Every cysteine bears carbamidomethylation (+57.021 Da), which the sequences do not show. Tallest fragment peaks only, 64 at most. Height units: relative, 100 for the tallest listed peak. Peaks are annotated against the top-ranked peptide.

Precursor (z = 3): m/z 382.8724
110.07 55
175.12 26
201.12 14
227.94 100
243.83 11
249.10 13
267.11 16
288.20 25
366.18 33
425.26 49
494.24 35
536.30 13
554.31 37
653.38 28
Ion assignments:
imm. H: 110.07
y1: 175.12
b2-H2O: 249.10
b2: 267.11
y2: 288.20
b3: 366.18
y3: 425.26
b4: 494.24
y4-H2O: 536.30
y4: 554.31
y5: 653.38
Shortlist:
  HEVQVEHIR (very high)
Theoretical neutral mass: 1145.5942 Da | Error: +1.1 ppm | Intensity explained: 73% | Taxon: Heterocephalus glaber | Cleavage: one end was not made by the enzyme

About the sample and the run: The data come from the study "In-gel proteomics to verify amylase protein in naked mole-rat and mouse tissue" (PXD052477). Species in the dataset: Mus musculus and Heterocephalus glaber. The sample: extract: in-gel tryptic digest. Digest: trypsin. Mass spectrometer Orbitrap Exploris 480, fragmentation HCD.